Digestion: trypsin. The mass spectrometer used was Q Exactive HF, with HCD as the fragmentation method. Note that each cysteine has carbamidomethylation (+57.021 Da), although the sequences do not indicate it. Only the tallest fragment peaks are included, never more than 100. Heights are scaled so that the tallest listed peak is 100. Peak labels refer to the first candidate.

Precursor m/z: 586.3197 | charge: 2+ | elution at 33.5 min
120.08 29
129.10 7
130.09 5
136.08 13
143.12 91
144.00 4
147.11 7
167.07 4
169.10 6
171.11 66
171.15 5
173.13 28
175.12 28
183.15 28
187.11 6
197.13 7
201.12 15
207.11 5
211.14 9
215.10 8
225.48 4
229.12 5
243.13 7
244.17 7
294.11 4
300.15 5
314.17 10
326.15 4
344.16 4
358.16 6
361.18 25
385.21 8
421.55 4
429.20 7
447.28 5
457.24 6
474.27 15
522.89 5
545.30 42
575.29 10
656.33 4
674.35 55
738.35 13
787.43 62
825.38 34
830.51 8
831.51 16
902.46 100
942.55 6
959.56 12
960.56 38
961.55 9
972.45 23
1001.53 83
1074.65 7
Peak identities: y1 +R 175.12, y3 +GE 361.18, y4 +L 474.27, y5 +A 545.30, y6 +E 674.35, y7 +L 787.43, y8 +D 902.46, y9 +V 1001.53, b2 +AV 171.11, b4 +VD 385.21, y3-NH3 344.16, y4-NH3 457.24, y6-H2O 656.33, a2 143.12, VD-CO internal 187.11, DL-CO internal 201.12, VD internal 215.10, DL internal 229.12, LE internal 243.13, LGE internal 300.15, VVD internal 314.17, DLE internal 358.16, DLEA internal 429.20
First choice: AVVDLEALGER (0.99)
PTMs: none
Formula: C50H86N14O18
Theoretical neutral mass: 1170.6245 Da
Precursor mass error: +0.3 ppm
Intensity explained: 64%
Precursor neutral mass: 1170.625 Da